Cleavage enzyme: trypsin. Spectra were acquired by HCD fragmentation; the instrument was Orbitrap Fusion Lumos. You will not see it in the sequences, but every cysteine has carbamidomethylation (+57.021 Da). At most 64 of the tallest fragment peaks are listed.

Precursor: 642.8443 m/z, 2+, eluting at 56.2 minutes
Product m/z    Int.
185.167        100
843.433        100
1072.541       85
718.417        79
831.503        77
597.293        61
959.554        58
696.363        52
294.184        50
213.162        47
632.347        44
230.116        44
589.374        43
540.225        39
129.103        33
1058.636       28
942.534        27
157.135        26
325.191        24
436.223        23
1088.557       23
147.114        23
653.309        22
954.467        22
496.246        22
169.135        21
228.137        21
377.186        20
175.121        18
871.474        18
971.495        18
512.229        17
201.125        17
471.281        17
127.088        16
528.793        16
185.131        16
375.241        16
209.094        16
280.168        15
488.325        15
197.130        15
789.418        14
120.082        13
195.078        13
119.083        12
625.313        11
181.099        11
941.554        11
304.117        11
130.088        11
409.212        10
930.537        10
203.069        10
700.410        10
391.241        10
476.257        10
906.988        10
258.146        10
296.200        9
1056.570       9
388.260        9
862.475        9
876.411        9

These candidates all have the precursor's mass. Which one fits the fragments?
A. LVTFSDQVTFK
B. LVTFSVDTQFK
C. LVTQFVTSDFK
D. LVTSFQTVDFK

The answer is LVTQFVTSDFK, option C.

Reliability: 90%
Peak labels: 147.114: y1 +K | 294.184: y2 +F | 409.212: y3 +D | 496.246: y4 +S | 597.293: y5 +T | 696.363: y6 +V | 843.433: y7 +F | 971.495: y8 +Q | 1072.541: y9 +T | 213.162: b2 +LV | 129.103: y1-18 | 130.088: y1-17 | 954.467: y8-17 | 296.200: b3-18 | 185.167: a2 | 304.117: int. TSD | 377.186: int. TQF | 476.257: int. VTQF | 120.082: immonium F